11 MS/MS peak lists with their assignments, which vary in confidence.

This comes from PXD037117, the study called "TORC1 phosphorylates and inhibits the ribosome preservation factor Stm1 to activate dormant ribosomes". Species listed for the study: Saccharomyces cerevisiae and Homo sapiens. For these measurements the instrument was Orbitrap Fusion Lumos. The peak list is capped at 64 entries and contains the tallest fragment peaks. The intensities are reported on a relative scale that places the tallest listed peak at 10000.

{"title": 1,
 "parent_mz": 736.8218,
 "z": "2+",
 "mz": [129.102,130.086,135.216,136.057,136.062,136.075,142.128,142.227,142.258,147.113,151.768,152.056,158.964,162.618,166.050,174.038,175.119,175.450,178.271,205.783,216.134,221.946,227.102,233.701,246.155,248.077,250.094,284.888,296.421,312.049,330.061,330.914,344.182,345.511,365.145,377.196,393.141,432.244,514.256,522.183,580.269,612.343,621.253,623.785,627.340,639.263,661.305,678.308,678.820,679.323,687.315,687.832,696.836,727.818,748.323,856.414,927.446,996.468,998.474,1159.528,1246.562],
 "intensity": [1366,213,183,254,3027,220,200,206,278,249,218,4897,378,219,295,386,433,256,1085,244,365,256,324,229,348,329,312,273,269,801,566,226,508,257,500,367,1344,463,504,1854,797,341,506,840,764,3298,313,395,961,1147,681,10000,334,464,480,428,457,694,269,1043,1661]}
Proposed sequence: KSYS[+79.9663]ANDLHMAR, 99%
Peak assignments:
136.075  imm(Y)
175.119  y1
216.134  b2
246.155  y2
377.196  y3
514.256  y4
580.269  y10-98^2
623.785  y11-98^2
627.340  y5
687.832  p-98^2
727.818  p-18^2
748.323  b7-98
856.414  y7
927.446  y8
996.468  y9-98
998.474  b9-98
1159.528  y10-98
1246.562  y11-98

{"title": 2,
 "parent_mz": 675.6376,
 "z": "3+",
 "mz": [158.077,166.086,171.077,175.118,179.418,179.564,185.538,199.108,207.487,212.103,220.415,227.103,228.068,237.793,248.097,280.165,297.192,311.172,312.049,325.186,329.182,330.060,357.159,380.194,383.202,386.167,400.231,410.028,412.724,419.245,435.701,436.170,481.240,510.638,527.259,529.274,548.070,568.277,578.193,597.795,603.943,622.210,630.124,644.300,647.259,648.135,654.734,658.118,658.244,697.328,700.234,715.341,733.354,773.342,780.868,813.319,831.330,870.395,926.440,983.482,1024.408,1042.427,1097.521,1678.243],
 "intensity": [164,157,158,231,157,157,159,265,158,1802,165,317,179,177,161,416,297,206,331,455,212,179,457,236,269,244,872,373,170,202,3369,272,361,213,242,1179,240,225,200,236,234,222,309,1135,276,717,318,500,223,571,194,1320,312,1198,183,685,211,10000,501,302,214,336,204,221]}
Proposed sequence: TSSQLS[+79.9663]FPNIPEDEPQR, 55%; else TS[+79.9663]SQLSFPNIPEDEPQR, 20%; else TSS[+79.9663]QLSFPNIPEDEPQR, 10%; else T[+79.9663]SSQLSFPNIPEDEPQR, 10%
Peak assignments, assuming the first:
171.077  b2-18
175.118  y1
199.108  internal PE-28
212.103  internal PN
227.103  internal PE
311.172  internal SQL-18
325.186  internal PNI
329.182  internal SQL
383.202  y3-17
386.167  b4-18
400.231  y3
435.701  y7^2
529.274  y4
597.795  y10^2
644.300  y5
733.354  b7-98
773.342  y6
813.319  b7-18
831.330  b7
870.395  y7
983.482  y8
1024.408  b9-18
1042.427  b9
1097.521  y9

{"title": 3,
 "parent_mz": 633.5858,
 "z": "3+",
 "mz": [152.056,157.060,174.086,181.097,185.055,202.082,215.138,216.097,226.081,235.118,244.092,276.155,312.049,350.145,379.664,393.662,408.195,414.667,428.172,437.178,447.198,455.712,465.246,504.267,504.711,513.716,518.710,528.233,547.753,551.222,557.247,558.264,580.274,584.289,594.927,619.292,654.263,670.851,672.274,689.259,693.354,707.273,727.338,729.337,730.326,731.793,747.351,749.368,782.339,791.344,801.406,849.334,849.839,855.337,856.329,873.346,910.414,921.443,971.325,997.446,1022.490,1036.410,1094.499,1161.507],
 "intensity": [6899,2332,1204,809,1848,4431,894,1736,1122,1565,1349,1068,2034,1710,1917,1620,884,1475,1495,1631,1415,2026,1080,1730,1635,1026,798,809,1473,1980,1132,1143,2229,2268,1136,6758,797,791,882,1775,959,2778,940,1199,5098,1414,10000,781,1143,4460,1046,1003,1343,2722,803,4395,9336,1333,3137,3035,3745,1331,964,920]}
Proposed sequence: SNPHDSS[+79.9663]PSYQDDLEK, 65%; else SNPHDS[+79.9663]SPSYQDDLEK, 30%
Peak assignments, assuming the first:
174.086  a2
185.055  b2-17
202.082  b2
216.097  internal QD-28
235.118  internal PH
244.092  internal QD
276.155  y2
350.145  internal PHD
437.178  internal PHDS
447.198  y7-17^2
455.712  y7^2
504.267  y4
547.753  y9^2
551.222  b5
619.292  y5
707.273  b7-98
729.337  y6-18
730.326  y6-17
747.351  y6
849.334  y14^2
849.839  y14^2 M+1
910.414  y7
971.325  b9-18
997.446  y8
1094.499  y9

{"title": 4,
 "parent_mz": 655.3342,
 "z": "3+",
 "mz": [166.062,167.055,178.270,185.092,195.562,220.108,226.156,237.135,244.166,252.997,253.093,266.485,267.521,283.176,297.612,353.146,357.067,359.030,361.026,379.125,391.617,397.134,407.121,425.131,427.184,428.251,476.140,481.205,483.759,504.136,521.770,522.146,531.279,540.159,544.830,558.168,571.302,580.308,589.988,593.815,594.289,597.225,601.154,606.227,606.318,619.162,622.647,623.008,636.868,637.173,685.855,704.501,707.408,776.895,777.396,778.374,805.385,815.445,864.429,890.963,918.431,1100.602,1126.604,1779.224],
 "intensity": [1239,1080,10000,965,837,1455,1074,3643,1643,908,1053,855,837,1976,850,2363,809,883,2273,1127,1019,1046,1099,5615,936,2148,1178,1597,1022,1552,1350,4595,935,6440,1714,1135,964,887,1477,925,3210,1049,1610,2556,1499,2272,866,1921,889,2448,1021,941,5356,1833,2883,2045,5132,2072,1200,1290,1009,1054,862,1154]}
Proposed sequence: unassigned

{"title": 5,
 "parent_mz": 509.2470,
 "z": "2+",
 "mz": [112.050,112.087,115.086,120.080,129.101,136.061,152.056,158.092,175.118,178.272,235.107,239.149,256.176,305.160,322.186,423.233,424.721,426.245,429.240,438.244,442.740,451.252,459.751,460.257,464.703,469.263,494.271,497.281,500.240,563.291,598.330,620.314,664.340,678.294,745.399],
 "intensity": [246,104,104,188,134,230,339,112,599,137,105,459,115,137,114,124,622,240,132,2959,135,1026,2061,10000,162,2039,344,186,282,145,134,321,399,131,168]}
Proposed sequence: VRTS[+79.9663]ATFR, 85%; else VRT[+79.9663]SATFR, 10%
Peak assignments, assuming the first:
112.087  imm(R-17)
120.080  imm(F)
158.092  y1-17
175.118  y1
239.149  b2-17
256.176  b2
305.160  y2-17
322.186  y2
423.233  y3
426.245  b4-98
460.257  p-98^2
494.271  y4
497.281  b5-98
500.240  p-18^2
563.291  y5-98
598.330  b6-98
664.340  y6-98
678.294  b6-18
745.399  b7-98

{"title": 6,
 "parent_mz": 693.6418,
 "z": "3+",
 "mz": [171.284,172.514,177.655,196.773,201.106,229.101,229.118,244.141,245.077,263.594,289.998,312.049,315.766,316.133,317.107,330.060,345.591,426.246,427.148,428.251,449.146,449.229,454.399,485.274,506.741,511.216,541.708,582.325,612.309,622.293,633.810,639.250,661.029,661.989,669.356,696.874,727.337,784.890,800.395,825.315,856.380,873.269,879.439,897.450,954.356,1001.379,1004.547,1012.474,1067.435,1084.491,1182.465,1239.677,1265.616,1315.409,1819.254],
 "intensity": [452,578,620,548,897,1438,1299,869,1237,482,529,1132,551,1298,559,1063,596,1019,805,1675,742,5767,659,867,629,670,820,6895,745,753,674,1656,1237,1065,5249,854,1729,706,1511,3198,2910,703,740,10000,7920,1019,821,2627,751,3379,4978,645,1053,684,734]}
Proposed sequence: RSS[+79.9663]IDADELDPMSPGPPSK, 80%; else RS[+79.9663]SIDADELDPMSPGPPSK, 20%
Peak assignments, assuming the first:
201.106  internal PM-28
229.101  internal PM
229.118  internal ID
244.141  b2
245.077  internal DE
316.133  internal PMS
426.246  b4-98
428.251  y4
449.229  y9^2
485.274  y5
506.741  y10^2
582.325  y6
612.309  b6-98
639.250  b5
669.356  y7
727.337  b7-98
800.395  y8
825.315  b7
856.380  b8-98
879.439  y9-18
897.450  y9
954.356  b8
1012.474  y10
1067.435  b9
1084.491  b10-98
1182.465  b10

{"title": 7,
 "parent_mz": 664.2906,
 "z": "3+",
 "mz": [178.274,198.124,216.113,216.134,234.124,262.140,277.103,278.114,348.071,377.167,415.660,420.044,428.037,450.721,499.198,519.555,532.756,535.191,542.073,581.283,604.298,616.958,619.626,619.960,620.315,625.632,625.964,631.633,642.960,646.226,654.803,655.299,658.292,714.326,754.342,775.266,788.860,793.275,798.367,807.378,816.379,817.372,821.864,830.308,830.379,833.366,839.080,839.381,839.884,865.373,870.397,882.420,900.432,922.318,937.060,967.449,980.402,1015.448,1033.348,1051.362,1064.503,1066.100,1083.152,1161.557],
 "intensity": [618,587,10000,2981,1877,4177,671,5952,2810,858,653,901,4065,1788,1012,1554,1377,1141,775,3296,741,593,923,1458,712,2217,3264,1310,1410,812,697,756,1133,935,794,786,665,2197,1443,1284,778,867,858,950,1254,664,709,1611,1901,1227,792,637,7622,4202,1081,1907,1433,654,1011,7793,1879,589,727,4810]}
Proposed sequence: SKTS[+79.9663]AQM[+15.9949]PPPHENIDDK, 85%; else SKT[+79.9663]SAQM[+15.9949]PPPHENIDDK, 10%
Peak assignments, assuming the first:
198.124  b2-18
216.134  b2
262.140  y2
278.114  b5^2
377.167  y3
415.660  b7^2
532.756  y9^2
581.283  y10^2
604.298  y5
631.633  p-98^3
642.960  p-64^3
654.803  y11^2
655.299  y11^2 M+1
658.292  p-18^3
754.342  y13^2
788.860  y14-98^2
816.379  b15-98^2
830.308  b7
839.381  y15-98^2
839.884  y15-98^2 M+1
865.373  b15^2
870.397  y7
967.449  y8
1064.503  y9
1161.557  y10

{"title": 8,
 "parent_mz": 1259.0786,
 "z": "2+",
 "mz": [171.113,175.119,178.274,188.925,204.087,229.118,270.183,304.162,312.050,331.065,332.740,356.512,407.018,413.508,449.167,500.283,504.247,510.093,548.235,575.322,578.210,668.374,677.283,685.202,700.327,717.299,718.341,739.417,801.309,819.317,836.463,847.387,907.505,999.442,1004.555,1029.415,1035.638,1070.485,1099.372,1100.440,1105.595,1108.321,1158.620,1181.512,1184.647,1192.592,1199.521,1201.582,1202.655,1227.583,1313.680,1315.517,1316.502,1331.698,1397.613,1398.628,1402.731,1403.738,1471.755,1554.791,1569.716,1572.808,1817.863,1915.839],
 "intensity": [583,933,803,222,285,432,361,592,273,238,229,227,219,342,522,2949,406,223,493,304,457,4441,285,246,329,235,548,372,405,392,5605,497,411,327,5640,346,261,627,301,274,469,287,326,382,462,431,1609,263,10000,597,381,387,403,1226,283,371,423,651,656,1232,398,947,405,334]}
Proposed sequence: AVVEGFDETS[+79.9663]AEPTPAPAPAPVER, 95%
Peak assignments:
171.113  b2
175.119  y1
229.118  internal VE
270.183  b3
304.162  y2
449.167  internal EGFD
500.283  y4
668.374  y6
700.327  b7-18
718.341  b7
739.417  y7
836.463  y8
847.387  b8
907.505  y9
1004.555  y10
1105.595  y11
1184.647  y12-18
1202.655  y12
1313.680  y13-18
1315.517  b12
1316.502  b12 M+1
1331.698  y13
1402.731  y14
1403.738  y14 M+1
1471.755  y15-98
1572.808  y16-98

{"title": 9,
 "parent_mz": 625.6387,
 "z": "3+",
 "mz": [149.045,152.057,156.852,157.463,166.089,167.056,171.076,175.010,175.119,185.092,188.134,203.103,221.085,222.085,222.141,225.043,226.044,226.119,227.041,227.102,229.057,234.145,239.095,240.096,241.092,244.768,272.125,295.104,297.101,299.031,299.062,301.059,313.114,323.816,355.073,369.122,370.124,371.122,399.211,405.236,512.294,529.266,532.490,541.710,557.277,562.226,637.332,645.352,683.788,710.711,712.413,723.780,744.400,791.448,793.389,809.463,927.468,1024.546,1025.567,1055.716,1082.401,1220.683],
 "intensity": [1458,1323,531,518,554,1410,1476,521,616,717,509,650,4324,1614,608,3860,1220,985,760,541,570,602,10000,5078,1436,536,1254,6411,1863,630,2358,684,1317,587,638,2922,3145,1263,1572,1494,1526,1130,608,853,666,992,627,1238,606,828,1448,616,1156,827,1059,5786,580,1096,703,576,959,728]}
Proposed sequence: STTPTS[+79.9663]PVSQPSIISHR, 95%
Peak assignments:
171.076  b2-18
175.119  y1
272.125  b3-18
399.211  y3
405.236  y7^2
512.294  y4
529.266  y14^3
562.226  internal PTS[+79.9663]PV
645.352  y12-98^2
712.413  y6
744.400  y14-98^2
791.448  y7-18
793.389  y14^2
809.463  y7
1024.546  y9
1220.683  y11

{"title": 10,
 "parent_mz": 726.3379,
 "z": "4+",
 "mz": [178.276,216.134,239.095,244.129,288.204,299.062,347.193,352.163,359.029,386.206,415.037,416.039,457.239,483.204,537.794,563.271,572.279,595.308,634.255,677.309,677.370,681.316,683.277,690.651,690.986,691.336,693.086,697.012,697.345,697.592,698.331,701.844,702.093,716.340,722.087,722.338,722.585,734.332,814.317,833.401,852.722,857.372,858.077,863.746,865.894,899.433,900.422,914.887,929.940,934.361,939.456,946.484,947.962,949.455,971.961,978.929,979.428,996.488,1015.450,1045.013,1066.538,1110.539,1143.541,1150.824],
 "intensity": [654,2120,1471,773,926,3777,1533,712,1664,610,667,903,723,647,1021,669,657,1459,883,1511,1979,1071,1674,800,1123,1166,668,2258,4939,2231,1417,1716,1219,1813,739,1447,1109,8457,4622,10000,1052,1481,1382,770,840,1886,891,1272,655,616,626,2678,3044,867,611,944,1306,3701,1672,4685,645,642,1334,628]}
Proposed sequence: SKTS[+79.9663]AQMPPPHENIDDKIVGNTDAEK, 55%; else SKT[+79.9663]SAQMPPPHENIDDKIVGNTDAEK, 30%; else S[+79.9663]KTSAQMPPPHENIDDKIVGNTDAEK, 10%
Peak assignments, assuming the first:
216.134  b2
244.129  internal DK
347.193  y3
386.206  b4-98
457.239  b5-98
537.794  y10^2
563.271  y5
595.308  y11^2
677.309  y6
683.277  b6
690.651  b18^3
690.986  b18^3 M+1
697.012  y19^3
697.345  y19^3 M+1
701.844  p-98^4
702.093  p-98^4 M+1
716.340  b7-98
722.087  p-17^4
722.338  p-17^4 M+1
722.585  p-17^4 M+2
734.332  y7
814.317  b7
833.401  y8
852.722  b23^3
857.372  b15^2
865.894  b16-98^2
899.433  y16^2
914.887  b16^2
929.940  b17-98^2
939.456  y17-17^2
946.484  y9
947.962  y17^2
978.929  b17^2
979.428  b17^2 M+1
996.488  y18^2
1045.013  y19^2
1110.539  y20^2

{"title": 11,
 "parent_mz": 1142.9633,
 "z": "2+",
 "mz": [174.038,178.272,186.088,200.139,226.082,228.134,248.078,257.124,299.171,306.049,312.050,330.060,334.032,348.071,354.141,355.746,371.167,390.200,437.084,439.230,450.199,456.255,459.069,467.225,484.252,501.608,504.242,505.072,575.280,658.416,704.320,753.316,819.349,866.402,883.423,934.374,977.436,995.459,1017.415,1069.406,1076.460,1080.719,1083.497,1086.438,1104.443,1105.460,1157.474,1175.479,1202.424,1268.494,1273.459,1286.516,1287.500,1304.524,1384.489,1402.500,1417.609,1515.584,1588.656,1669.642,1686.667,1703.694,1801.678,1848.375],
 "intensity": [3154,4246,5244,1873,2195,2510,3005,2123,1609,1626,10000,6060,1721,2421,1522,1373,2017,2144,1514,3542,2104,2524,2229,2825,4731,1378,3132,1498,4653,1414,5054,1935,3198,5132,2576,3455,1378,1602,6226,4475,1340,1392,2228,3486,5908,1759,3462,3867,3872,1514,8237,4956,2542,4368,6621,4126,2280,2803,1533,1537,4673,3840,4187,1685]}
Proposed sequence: GQANIDGNIEAST[+79.9663]DDEANNEK, 95%
Peak assignments:
186.088  b2
200.139  internal NI-28
228.134  internal NI
257.124  b3
299.171  internal ANI
354.141  b4-17
371.167  b4
390.200  y3
456.255  a5
467.225  b5-17
484.252  b5
504.242  y4
575.280  y5
704.320  y6
753.316  b8-17
819.349  y7
866.402  b9-17
883.423  b9
934.374  y8
1017.415  y9-98
1104.443  y10-98
1105.460  y10-98 M+1
1175.479  y11-98
1202.424  y10
1273.459  y11
1304.524  y12-98
1384.489  y12-18
1402.500  y12
1417.609  y13-98
1515.584  y13
1703.694  y16-98
1801.678  y16